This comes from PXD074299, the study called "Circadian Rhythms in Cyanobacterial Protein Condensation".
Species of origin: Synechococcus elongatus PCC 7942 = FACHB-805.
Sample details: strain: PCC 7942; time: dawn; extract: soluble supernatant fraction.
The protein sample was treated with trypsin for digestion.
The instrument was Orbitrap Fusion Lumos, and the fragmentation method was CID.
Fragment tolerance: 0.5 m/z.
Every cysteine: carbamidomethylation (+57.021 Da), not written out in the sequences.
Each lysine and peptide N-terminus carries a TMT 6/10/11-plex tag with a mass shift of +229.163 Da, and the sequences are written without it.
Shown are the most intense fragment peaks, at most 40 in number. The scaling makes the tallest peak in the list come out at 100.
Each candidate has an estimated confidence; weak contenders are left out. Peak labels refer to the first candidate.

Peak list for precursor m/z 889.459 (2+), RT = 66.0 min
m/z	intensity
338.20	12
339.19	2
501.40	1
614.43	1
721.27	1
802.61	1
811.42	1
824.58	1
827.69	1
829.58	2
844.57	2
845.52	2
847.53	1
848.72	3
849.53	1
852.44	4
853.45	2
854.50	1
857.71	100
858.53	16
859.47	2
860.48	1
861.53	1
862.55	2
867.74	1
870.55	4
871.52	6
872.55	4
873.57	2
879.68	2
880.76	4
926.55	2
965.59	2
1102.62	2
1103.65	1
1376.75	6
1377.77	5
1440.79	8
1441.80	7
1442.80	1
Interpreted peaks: 338.20 [y2 +YR]; 852.44 [y7]; 1102.62 [y9 +HI]; 926.55 [b6]; 1440.79 [b11]; 853.45 [y7 13C]; 1103.65 [y9 13C]; 1441.80 [b11 13C]
Peptide: EGM[Oxidation]IHISQIADYR (confidence 0.90)
Calculated mass: 1776.9032 Da; Explained intensity: 17%